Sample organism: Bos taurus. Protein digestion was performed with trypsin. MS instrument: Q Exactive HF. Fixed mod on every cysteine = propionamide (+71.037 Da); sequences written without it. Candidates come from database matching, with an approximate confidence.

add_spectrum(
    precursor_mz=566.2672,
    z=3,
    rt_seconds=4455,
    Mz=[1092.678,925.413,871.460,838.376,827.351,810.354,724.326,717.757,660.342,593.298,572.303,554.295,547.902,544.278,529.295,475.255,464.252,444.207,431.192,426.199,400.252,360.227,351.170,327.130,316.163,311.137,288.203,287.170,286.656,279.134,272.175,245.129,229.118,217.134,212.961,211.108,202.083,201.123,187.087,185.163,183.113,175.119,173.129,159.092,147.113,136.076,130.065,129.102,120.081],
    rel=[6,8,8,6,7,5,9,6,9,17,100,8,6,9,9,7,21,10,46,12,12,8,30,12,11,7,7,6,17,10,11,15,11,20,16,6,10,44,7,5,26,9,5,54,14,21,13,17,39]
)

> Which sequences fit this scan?
#1 EVPFADLSNMEIGM[+15.9949]K (0.99)

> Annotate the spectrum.
120.081 is imm. F, 129.102 is y1-H2O, 147.113 is y1, 201.123 is a2, 211.108 is b2-H2O, 229.118 is b2, 287.170 is y3-CH4SO, 351.170 is y3, 431.192 is int. PFAD, 464.252 is y4, 529.295 is y5-CH4SO, 544.278 is b5, 593.298 is y5, 660.342 is y6-CH4SO, 838.376 is y7, 925.413 is y8